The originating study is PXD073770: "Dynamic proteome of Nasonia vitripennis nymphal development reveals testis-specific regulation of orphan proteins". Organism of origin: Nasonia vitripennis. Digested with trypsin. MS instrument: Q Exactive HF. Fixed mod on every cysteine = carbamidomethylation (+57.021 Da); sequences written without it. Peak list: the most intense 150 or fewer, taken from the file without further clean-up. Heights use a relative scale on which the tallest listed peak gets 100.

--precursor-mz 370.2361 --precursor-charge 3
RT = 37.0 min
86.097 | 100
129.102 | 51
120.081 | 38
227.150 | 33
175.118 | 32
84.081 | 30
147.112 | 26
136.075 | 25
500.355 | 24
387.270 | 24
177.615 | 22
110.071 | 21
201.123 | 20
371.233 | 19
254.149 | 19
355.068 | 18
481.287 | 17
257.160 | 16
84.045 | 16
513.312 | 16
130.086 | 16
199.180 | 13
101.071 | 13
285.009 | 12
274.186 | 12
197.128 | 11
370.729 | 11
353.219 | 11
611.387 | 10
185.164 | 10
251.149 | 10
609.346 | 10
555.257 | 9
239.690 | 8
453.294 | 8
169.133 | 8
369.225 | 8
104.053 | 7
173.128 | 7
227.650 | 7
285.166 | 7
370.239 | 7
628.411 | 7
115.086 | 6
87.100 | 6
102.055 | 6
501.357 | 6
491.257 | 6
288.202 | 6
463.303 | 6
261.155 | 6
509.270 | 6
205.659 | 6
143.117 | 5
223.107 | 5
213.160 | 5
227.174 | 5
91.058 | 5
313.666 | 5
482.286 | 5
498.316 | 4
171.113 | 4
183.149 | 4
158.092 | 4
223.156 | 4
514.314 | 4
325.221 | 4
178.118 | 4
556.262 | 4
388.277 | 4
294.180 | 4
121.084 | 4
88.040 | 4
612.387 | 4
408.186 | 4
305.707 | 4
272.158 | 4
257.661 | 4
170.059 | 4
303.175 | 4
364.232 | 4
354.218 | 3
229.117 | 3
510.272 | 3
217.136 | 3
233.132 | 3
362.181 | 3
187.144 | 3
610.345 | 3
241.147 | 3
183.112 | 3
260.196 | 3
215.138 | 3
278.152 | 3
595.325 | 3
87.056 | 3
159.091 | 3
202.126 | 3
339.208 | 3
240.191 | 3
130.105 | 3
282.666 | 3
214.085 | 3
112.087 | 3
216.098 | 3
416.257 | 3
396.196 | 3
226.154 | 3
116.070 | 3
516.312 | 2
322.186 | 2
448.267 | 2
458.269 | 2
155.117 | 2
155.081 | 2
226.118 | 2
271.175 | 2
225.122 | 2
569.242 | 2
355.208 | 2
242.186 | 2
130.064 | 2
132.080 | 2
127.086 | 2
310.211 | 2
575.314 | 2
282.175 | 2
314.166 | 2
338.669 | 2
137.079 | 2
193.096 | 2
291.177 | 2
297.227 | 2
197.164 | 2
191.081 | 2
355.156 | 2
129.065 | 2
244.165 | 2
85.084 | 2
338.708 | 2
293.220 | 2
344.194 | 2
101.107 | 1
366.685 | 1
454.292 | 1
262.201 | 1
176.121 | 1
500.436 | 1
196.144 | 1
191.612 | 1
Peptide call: ARGPVQILVR (confidence 0.99)
PTMs: none | Monoisotopic mass: 1107.6877 Da | Backbone bonds with an ion: 7 of 9 | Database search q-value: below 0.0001 | Neutral mass: 1107.686 Da
Matched peaks: 175.118 y1 +R; 274.186 y2 +V; 387.270 y3 +L; 500.355 y4 +I; 628.411 y5 +Q; 285.166 b3 +ARG; 191.612 b4 2+ +P; 481.287 b5 +V; 241.147 b5 2+; 609.346 b6 +Q; 158.092 y1-NH3; 257.160 y2-NH3; 611.387 y5-NH3; 453.294 a5; 364.232 precursor-H2O 3+; 254.149 int. GPV; 84.045 immonium Q-NH3; 86.097 immonium L/I; 101.071 immonium Q; 112.087 immonium R-NH3; 87.100 immonium L/I iso1; 176.121 y1 iso1; 388.277 y3 iso1; 482.286 b5 iso1; 501.357 y4 iso1; 610.345 b6 iso1; 612.387 y5-NH3 iso1